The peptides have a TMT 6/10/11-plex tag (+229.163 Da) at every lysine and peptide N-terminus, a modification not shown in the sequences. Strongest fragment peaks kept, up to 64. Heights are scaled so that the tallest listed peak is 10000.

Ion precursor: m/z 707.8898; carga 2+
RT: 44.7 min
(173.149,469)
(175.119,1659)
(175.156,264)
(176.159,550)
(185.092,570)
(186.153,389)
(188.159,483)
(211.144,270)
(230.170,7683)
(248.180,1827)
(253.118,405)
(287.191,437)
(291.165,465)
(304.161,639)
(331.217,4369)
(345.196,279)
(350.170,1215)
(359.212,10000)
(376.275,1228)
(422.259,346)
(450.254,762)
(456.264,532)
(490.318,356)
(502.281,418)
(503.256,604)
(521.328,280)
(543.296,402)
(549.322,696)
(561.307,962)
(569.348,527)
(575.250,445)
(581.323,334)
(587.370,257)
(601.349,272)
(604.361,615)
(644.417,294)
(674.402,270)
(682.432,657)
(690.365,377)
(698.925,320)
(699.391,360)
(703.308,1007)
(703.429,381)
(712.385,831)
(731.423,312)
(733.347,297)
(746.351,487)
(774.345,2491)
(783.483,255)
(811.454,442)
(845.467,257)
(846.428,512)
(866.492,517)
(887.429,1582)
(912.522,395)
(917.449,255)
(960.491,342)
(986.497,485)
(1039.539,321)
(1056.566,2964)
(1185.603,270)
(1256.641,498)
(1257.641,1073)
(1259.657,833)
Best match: EPLLTEQAER 99%
PTMs: only the fixed ones
Formula: C58[13C]4H104N15[15N]O21
Theoretical neutral mass: 1413.7666 Da
Mass error: -1.1 ppm
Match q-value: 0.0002
From protein: RH18867p (CG13886, Q8IGH5)
Location: 231-240
Assignments: b1 = 359.212, whole tag = 230.170, a1 = 331.217, y9 = 1056.566, y1 = 175.119, b4 = 682.432, y2 = 304.161, y4 = 503.256, b2 = 456.264, b3 = 569.348, y7 = 846.428, b6 = 912.522, y9-17 = 1039.539, y6 = 733.347, internal PL = 211.144, b5 = 783.483
Another precursor seems to contribute: GYVYVNNK (2+), giving y1 = 376.275, b2 = 450.254, y2 = 490.318, b3 = 549.322, y3 = 604.361, y4 = 703.429, b4 = 712.385, b5 = 811.454, y5 = 866.492

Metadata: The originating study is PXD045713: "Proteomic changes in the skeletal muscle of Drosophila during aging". The sample analysed here came from Drosophila melanogaster. Protein digestion was performed with trypsin. The spectra come from Orbitrap Fusion, and fragmentation was by HCD.